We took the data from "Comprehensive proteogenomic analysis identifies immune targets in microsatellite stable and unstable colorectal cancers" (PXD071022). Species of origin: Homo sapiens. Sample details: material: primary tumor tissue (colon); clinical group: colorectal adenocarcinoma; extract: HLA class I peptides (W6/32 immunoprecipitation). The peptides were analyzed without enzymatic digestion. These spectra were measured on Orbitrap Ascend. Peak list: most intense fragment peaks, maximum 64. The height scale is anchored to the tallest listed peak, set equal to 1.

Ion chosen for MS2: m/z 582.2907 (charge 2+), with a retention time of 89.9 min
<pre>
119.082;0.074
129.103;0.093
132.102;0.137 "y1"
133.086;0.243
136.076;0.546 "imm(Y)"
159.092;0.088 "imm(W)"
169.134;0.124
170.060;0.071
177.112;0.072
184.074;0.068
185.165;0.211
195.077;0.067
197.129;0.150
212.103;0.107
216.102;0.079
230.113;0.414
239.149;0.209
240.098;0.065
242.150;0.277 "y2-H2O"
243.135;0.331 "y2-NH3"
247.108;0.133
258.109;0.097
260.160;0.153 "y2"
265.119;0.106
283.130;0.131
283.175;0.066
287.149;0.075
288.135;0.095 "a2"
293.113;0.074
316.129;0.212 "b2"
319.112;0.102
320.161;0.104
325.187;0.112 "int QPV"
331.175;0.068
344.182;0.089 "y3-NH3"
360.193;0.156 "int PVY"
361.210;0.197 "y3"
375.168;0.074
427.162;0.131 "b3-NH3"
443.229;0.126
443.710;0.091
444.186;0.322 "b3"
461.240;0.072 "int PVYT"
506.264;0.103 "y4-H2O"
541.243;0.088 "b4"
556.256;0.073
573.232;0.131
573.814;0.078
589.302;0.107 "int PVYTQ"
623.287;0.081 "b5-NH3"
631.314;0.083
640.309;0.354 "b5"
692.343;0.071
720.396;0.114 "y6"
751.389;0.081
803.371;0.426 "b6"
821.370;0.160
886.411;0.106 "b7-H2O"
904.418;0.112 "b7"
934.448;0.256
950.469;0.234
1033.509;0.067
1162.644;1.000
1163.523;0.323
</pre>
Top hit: WEQPVYTQL (confidence 99%)
Mods: none
Calculated mass: 1162.5659 Da
Precursor mass error: +0.8 ppm
Matched intensity: 43%
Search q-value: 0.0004
Species: Homo sapiens
Measured neutral mass: 1162.567 Da
Residues the ladder does not order: W1-E2